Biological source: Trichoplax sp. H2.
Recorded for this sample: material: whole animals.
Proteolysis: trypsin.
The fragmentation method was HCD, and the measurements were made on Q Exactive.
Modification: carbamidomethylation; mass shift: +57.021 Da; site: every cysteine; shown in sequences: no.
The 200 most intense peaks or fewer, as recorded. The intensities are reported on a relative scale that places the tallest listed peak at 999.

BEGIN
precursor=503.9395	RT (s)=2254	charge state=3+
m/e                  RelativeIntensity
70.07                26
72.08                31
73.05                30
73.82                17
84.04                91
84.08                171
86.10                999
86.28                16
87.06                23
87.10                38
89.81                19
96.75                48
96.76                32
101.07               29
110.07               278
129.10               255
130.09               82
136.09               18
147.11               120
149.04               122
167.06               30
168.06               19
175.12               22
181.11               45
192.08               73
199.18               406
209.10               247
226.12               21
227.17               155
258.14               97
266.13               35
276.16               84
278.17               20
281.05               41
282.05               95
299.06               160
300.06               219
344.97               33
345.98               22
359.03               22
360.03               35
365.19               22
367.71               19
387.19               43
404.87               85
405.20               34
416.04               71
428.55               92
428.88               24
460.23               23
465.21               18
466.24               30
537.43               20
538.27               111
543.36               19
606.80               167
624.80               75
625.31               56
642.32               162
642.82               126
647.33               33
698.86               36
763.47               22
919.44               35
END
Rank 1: IIAHGVGSQNKEEK (secure)
Monoisotopic mass: 1508.7947 Da
Precursor error: +1.3 ppm
Explained intensity: 74%
Bond coverage: 8 of 13
Observed mass: 1508.797 Da
Residues the ladder does not order: G5-V6, G7-Q9, N10-E12
Ions assigned:
ion	m/z
imm(V)	72.08
imm(E-H2O)	84.04
imm(K-NH3)	84.08
imm(L/I)	86.10
imm(N)	87.06
imm(L/I) isotope	87.10
imm(Q)	101.07
imm(H)	110.07
y1-H2O	129.10
y1-NH3	130.09
y1	147.11
int AH-CO	181.11
a2	199.18
int AH	209.10
b2	227.17
y2-H2O	258.14
int AHG	266.13
y2	276.16
int AHGV	365.19
y3-H2O	387.19
y11+++	404.87
y11+++ isotope	405.20
y12+++	428.55
y12+++ isotope	428.88
y13+++	466.24
y10++	538.27
y11++	606.80
y12++	642.32
y12++ isotope	642.82
y5	647.33
y13++	698.86
y8	919.44